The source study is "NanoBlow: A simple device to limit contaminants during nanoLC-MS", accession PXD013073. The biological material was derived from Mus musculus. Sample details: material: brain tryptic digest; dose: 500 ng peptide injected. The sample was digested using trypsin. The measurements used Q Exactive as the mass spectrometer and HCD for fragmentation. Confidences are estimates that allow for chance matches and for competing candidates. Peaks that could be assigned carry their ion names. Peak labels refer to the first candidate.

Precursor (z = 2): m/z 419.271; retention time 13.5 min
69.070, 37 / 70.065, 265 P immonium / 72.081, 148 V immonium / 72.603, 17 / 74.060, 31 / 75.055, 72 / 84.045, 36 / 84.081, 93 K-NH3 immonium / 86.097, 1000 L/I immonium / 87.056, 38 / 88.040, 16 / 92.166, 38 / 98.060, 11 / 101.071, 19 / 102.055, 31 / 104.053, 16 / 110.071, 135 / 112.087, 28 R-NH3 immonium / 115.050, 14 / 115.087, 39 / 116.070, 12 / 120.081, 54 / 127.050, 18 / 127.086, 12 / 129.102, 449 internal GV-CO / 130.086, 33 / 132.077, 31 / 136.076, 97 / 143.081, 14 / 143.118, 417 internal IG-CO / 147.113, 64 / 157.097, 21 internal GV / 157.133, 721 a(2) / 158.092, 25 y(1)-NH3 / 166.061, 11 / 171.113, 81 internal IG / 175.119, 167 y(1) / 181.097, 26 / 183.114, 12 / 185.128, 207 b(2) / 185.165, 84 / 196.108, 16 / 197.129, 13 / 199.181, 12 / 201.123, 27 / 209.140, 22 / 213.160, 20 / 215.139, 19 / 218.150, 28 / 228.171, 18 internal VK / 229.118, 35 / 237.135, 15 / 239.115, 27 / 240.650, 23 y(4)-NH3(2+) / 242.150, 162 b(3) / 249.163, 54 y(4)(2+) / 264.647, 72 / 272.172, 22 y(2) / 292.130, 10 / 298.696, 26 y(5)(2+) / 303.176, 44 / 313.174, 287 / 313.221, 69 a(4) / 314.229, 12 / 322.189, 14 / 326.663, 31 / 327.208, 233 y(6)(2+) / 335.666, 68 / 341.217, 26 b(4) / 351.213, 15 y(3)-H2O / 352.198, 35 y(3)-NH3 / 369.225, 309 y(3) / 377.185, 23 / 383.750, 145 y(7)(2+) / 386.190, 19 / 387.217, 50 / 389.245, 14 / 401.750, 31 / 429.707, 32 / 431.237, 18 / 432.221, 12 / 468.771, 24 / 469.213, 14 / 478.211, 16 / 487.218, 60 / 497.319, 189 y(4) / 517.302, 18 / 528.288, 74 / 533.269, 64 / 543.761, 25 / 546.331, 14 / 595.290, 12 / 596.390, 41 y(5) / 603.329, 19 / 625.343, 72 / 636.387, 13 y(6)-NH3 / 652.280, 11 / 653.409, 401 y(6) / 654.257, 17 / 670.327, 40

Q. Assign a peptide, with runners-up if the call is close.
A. {"AIGVKPPR": "99%"}

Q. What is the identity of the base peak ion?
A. Peak m/z 86.097 -> L/I immonium: the immonium ion of leucine or isoleucine.

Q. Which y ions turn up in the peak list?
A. y1, y2, y3, y4, y5, y6 and y7.

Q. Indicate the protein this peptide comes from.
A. Transitional endoplasmic reticulum ATPase (Vcp, Q01853), residues 232 to 239.